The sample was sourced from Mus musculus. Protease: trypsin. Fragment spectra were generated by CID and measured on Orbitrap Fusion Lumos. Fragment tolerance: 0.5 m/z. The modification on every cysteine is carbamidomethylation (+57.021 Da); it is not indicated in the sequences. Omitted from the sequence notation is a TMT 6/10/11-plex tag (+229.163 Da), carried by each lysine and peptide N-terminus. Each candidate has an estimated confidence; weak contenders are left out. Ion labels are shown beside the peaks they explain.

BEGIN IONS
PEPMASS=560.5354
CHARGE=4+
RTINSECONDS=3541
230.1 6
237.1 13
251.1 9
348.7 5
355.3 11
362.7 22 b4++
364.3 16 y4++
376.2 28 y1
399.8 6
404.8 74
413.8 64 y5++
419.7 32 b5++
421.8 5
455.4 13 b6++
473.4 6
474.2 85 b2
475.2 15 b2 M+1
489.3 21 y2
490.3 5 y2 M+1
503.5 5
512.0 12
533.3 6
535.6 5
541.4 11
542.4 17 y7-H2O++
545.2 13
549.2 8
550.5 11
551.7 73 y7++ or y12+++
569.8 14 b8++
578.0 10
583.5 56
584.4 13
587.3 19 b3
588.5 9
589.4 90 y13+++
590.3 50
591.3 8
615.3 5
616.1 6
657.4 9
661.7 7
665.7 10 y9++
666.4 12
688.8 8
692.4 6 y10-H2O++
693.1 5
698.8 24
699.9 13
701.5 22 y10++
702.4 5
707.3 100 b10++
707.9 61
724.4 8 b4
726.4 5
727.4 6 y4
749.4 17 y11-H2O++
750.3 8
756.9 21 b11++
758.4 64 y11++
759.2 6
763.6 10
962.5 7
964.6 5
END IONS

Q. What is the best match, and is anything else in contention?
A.
1. EDLHNANDCDVHTLK (prob. 99%)